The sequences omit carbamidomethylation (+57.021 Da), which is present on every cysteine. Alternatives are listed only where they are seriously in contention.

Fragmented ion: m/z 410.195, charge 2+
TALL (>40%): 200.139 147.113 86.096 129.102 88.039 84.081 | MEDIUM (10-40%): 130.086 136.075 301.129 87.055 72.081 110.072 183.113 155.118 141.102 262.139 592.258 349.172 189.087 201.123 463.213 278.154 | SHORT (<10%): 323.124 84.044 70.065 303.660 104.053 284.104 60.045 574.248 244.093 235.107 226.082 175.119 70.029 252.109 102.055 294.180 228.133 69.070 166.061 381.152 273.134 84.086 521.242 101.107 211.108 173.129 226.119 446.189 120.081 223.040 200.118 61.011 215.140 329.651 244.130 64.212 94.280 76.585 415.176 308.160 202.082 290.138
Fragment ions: 60.045 -> imm. S; 84.044 -> imm. E-H2O; 84.081 -> imm. K-NH3; 86.096 -> imm. L/I; 87.055 -> a_1; 88.039 -> imm. D; 101.107 -> imm. K; 102.055 -> imm. E; 129.102 -> y_1-H2O; 130.086 -> y_1-NH3; 147.113 -> y_1; 200.139 -> a_2; 211.108 -> b_2-NH3; 228.133 -> b_2; 244.130 -> y_2-H2O; 262.139 -> y_2; 349.172 -> y_3; 446.189 -> y_4-NH3; 463.213 -> y_4; 574.248 -> y_5-H2O; 592.258 -> y_5
Possible sequences:
#1 NIENSDK 95%
Modifications: none | Molecular formula: C32H54N10O15 | Theoretical neutral mass: 818.3770 Da | Intensity explained: 64% | Backbone bonds with an ion: 5 of 6 | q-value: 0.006 | Source protein: BAG family molecular chaperone regulator 2 (BAG2, O95816) | Organism: Homo sapiens | Order not shown by the fragments: N1-I2

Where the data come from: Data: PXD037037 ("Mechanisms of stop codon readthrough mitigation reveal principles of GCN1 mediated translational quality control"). Species listed for the study: Caenorhabditis elegans and Homo sapiens. Proteins were cut into peptides with trypsin. For these measurements the instrument was Q Exactive HF and fragmentation was done by HCD.